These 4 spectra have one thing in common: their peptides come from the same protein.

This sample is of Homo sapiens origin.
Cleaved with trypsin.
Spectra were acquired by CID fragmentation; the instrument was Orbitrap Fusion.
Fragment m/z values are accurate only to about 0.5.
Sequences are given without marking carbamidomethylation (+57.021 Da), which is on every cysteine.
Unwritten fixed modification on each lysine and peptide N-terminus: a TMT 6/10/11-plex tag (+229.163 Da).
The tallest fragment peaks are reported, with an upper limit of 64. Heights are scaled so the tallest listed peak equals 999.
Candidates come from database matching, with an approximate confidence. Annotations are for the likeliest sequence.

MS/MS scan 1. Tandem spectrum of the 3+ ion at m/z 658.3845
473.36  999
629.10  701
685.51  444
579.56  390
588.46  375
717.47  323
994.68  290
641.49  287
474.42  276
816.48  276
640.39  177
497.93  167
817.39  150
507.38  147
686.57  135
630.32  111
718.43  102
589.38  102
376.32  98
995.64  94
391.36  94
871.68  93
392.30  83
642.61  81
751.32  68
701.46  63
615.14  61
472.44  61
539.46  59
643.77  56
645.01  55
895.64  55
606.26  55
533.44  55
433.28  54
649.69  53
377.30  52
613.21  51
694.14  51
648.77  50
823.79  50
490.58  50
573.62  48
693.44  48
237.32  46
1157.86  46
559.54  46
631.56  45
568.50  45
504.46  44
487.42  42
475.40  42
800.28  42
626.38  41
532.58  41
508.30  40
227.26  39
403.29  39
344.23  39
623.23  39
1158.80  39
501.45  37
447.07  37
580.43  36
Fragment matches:
y1	376.32
y3	588.46
y4	717.47
y5	816.48
b1	344.23
b4	685.51
b6	895.64
b7	994.68
b7^2+	497.93
b8	1157.86
b8^2+	579.56
b9^2+	629.10
b10^2+	693.44
y2 or b2	473.36
y3 13C	589.38
b4 13C	686.57
y4 13C	718.43
y5 13C	817.39
b7 13C	995.64
b8 13C	1158.80
Best hit: NELVPLVYVEDPK (99%)

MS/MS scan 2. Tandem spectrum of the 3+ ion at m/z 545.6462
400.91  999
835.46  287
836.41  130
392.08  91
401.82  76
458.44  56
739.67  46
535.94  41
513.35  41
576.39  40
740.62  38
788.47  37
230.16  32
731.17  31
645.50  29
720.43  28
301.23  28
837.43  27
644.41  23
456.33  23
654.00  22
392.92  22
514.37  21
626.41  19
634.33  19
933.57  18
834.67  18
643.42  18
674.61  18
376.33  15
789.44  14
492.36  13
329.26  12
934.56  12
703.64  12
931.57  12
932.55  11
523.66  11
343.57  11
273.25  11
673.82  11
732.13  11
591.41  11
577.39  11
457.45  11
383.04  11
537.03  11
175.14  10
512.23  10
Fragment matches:
y5^2+	400.91
y9^2+	654.00
b4	720.43
b5	835.46
b9^2+	731.17
a1	301.23
y5-18^2+ or y5-17^2+	392.08
b5 13C	836.41
Best hit: VYVEDPKGNR (99%)

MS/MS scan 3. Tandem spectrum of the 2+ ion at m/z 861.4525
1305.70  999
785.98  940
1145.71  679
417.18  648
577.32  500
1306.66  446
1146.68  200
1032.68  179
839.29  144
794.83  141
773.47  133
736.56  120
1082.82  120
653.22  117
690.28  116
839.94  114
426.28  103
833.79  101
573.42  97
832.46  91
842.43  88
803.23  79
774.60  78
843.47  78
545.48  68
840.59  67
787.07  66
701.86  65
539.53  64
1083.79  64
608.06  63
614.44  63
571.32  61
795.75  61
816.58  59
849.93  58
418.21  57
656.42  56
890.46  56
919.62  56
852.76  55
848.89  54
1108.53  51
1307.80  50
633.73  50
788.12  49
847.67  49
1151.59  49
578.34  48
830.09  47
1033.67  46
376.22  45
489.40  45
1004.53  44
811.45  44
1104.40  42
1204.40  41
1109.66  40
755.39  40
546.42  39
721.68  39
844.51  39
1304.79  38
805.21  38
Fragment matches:
y4	417.18
y5	577.32
y6	690.28
y8	890.46
y10	1151.59
b3	571.32
b5	832.46
b6	919.62
b7	1032.68
b8	1145.71
b9	1305.70
y4 13C	418.21
y5 13C	578.34
b7 13C	1033.67
b8 13C	1146.68
b9 13C	1306.66
Best hit: EVIFNSLLCPSVD (99%)

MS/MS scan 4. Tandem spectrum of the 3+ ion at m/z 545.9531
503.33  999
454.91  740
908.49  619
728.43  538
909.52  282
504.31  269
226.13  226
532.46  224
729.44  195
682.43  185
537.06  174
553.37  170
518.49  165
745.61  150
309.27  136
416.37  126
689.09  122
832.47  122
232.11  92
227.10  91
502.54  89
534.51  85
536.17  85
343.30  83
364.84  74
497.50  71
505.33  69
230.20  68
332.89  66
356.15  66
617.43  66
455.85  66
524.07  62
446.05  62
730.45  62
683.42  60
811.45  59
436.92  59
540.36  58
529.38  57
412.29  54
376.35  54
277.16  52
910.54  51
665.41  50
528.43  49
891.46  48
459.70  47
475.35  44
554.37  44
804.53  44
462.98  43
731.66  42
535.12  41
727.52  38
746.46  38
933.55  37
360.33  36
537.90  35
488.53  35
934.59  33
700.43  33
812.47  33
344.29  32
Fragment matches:
y3	416.37
y4	553.37
y5	682.43
y6	811.45
y7	908.49
y7^2+	454.91
b1	343.30
b2	503.33
b4	728.43
b9^2+	689.09
b10^2+	745.61
y5-17	665.41
a2	475.35
b2 13C	504.31
y4 13C	554.37
y5 13C	683.42
b4 13C	729.44
y6 13C	812.47
y7 13C	909.52
Best hit: ICPQPEEHRIQ (99%)

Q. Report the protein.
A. Alpha-2-macroglobulin (A2M, Q7SIH1, Bos taurus).